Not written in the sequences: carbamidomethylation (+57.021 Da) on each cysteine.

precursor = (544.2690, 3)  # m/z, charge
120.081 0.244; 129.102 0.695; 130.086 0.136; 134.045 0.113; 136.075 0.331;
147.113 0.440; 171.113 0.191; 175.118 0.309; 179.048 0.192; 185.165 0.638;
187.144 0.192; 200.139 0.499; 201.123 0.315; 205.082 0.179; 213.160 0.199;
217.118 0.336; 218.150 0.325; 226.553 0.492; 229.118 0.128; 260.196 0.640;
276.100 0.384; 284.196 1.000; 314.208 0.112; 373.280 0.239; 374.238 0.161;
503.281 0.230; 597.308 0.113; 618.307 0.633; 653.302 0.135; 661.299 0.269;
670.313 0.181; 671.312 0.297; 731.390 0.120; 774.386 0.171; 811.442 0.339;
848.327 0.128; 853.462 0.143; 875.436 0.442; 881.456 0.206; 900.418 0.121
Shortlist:
1. NIKDEEGNIDEGVAK: 90%
Mods: none | Chemical formula: C67H111N19O28 | Calculated mass: 1629.7846 Da | Precursor error: +0.4 ppm | Share of listed intensity explained: 30% | Bonds covered: 6 of 14 | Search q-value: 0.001 | Taxon: Fervidobacterium changbaicum | Measured neutral mass: 1629.785 Da | Order not shown by the fragments: N1-N8, G12-V13
Labelled peaks: 147.11 is y1 +K, 218.15 is y2 +A, 374.24 is y4 +GV, 503.28 is y5 +E, 618.31 is y6 +D, 731.39 is y7 +I, 129.10 is y1-H2O, 130.09 is y1-NH3, 201.12 is y2-NH3, 200.14 is a2

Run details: Species of origin: Fervidobacterium changbaicum. Conditions of this sample: strain: CBS-1; genome: CP026721. Enzyme: trypsin. Instrument | Orbitrap Exploris 480.